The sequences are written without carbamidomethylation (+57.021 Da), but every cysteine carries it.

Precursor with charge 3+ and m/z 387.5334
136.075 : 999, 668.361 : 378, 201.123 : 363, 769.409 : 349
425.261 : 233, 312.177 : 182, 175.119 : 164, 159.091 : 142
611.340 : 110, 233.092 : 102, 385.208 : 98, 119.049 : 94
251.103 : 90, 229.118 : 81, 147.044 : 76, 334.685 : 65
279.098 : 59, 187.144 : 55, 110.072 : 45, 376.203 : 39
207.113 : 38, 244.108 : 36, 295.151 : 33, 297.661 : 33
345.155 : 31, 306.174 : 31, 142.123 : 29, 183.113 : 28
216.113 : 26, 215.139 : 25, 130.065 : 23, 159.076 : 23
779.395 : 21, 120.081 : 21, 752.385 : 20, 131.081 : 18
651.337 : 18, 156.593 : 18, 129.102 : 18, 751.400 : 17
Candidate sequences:
#1 YDLTGWLHR - firm, 99%
Elemental formula: C54H77N15O14; Calculated monoisotopic mass: 1159.5774 Da; Precursor mass error: +0.8 ppm; Explained intensity: 89%; Cleavages seen: 7 of 8; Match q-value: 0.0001; From protein: Unconventional myosin-XVIIIb (MYO18B, Q8IUG5); Position in protein: 1096-1104; Measured neutral mass: 1159.578 Da
Identified fragments: 110.072 is immonium H | 131.081 is int TG-CO | 136.075 is immonium Y | 156.593 is y2++ | 159.076 is int TG | 159.091 is immonium W | 175.119 is y1 | 187.144 is int LT-CO | 201.123 is int DL-CO | 215.139 is int LT | 216.113 is int GW-CO | 229.118 is int DL | 244.108 is int GW | 251.103 is a2 | 279.098 is b2 | 295.151 is y2-NH3 | 297.661 is y4-NH3++ | 306.174 is y4++ | 312.177 is y2 | 334.685 is y5++ | 345.155 is int TGW | 376.203 is y6-H2O++ | 385.208 is y6++ | 425.261 is y3 | 611.340 is y4 | 651.337 is y5-NH3 | 668.361 is y5 | 751.400 is y6-H2O | 752.385 is y6-NH3 | 769.409 is y6

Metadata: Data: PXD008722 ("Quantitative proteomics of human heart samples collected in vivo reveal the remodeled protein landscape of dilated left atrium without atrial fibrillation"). The sample originates from Homo sapiens. The sample: material: right atrium biopsy; clinical group: mitral valve regurgitation; fraction: 5. Protease for the digest: trypsin. The instrument was Q Exactive, and the fragmentation method was HCD.